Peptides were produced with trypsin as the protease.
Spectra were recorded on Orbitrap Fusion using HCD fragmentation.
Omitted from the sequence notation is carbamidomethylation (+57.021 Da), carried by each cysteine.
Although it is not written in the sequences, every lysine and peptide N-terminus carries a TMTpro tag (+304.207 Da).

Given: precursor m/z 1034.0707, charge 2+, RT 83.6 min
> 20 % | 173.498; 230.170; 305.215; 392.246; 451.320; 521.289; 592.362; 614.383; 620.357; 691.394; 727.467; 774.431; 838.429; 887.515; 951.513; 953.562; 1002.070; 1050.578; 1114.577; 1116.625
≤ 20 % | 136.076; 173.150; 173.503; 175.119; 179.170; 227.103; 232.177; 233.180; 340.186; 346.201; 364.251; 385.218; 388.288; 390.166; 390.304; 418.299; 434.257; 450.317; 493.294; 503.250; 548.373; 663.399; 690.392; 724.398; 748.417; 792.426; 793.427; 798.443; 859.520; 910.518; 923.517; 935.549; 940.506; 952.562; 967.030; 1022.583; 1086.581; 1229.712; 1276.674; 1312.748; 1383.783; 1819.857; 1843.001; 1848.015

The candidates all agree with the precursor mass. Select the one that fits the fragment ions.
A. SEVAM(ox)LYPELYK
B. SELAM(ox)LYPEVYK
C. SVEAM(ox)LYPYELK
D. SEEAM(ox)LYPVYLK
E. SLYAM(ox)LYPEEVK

The answer is A. Matched b and y ions: 14 for A, 4 for B, 11 for C, 4 for D and 2 for E.

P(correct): 99%
Interpreted peaks: y1 +K at 451.320, y2 +Y at 614.383, y3 +L at 727.467, y5 +PE at 953.562, y6 +Y at 1116.625, y7 +L at 1229.712, y9++ +AM(ox) at 724.398, b1 +S at 392.246, b2 +E at 521.289, b3 +V at 620.357, b4 +A at 691.394, b5 +M(ox) at 838.429, b6 +L at 951.513, b7 +Y at 1114.577, y5-H2O at 935.549, y8-CH4SO at 1312.748, y9-CH4SO at 1383.783, b5-CH4SO at 774.431, b6-CH4SO at 887.515, b7-CH4SO at 1050.578, b9-CH4SO at 1276.674, a1 at 364.251, a2 at 493.294, a3 at 592.362, a4 at 663.399, a6 at 923.517, a7 at 1086.581, p-CH4SO++ at 1002.070, PE internal at 227.103, PEL internal at 340.186, YPE internal at 390.166, LYPE internal at 503.250, immonium Y at 136.076, intact tag at 305.215